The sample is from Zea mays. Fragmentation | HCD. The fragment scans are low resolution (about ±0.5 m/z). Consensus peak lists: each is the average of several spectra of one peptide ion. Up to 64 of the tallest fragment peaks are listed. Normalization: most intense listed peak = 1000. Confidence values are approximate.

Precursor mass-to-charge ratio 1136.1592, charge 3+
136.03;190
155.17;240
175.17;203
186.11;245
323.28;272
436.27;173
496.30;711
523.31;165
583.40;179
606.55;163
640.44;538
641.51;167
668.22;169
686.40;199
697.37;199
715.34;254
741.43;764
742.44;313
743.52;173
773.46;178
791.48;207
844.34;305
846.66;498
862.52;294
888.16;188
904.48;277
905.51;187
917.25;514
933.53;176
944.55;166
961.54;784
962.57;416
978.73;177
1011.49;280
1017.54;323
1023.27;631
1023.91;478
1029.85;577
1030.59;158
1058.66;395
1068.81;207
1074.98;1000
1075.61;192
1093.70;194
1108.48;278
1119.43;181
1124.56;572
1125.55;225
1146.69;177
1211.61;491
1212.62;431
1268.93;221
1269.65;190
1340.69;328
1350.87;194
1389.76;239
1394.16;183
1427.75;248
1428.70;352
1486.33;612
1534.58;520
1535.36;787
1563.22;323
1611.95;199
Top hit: ANPGPPSSYGSGGYGPQGGGSFSESYGYTGSPSHR (confidence 99%)
Formula: C147H204N42O53 | Share of listed intensity explained: 50% | Backbone bonds with an ion: 15 of 34
Ion assignments: 175.17 is y_1 +R, 496.30 is y_4 +PSH, 583.40 is y_5 +S, 640.44 is y_6 +G, 741.43 is y_7 +T, 904.48 is y_8 +Y, 961.54 is y_9 +G, 1124.56 is y_10 +Y, 1211.61 is y_11 +S, 606.55 is y_11 2+, 1340.69 is y_12 +E, 1427.75 is y_13 +S, 1029.85 is y_20 2+, 1268.93 is y_26 2+, 1534.58 is y_31 2+, 1023.27 is y_31 3+, 186.11 is b_2 +AN, 436.27 is b_9 2+, 944.55 is y_9-NH3, 323.28 is b_4-NH3, 917.25 is y_18 2+ or b_21 2+, 136.03 is immonium Y, 641.51 is y_6 13C, 742.44 is y_7 13C, 905.51 is y_8 13C, 962.57 is y_9 13C, 1125.55 is y_10 13C, 1212.62 is y_11 13C